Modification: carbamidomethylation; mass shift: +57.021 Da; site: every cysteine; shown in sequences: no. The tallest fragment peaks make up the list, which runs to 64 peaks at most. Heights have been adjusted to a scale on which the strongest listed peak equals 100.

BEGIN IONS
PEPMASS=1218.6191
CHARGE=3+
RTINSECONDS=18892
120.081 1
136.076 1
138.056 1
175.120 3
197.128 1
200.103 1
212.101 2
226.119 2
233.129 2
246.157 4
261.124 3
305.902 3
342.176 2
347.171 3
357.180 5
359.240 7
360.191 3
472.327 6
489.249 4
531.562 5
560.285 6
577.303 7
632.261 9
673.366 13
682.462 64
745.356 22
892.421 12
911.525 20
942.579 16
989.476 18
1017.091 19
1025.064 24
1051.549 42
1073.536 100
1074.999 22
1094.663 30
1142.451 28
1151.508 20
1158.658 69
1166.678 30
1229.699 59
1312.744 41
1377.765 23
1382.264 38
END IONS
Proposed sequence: FAAAQAIGQMSLDQTPYVQEQFASEM(ox)LPLLIAR - 0.90
Modified residues: oxidation on M26; Formula: C163H257N41O50S2; Intensity explained: 42%; Cleavages seen: 12 of 32; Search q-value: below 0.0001; Protein match: HEAT repeat-containing protein (BN1205_026320, B6KJ39); Species: Toxoplasma gondii; Neutral mass: 3652.835 Da; Residues the ladder does not order: F1-Q5, G8-M10, S11-F22, S24-E25, M26-L27, P28-L29
Ion assignments: 1158.66 is y10, 682.46 is y6, 1229.70 is y11, 1094.66 is y10-CH4SO, 745.36 is int. PYVQEQ, 989.48 is b10, 942.58 is y8, 673.37 is b7, 359.24 is y3, 560.29 is b6, 472.33 is y4, 357.18 is int. LDQ, 246.16 is y2, 489.25 is b5, 347.17 is int. QFA, 175.12 is y1, 360.19 is int. PYV, 342.18 is int. AAAQ, 120.08 is imm F, 136.08 is imm Y

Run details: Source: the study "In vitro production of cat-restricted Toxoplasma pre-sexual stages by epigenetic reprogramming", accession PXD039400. Species listed for the study: Homo sapiens and Toxoplasma gondii RH. Sample details: strain: RH AP2XII-1 mAID / AP2XI-2 mAID; material: infected human foreskin fibroblast cells; genotype: AP2XII-1 and AP2XI-2 conditional double knockdown (auxin-inducible degron); treatment: indole-3-acetic acid (AP2 depletion); time: 48 h; medium: DMEM with 10% fetal bovine serum. Proteins were subjected to digestion with trypsin. Note that the instrument was Q Exactive HF.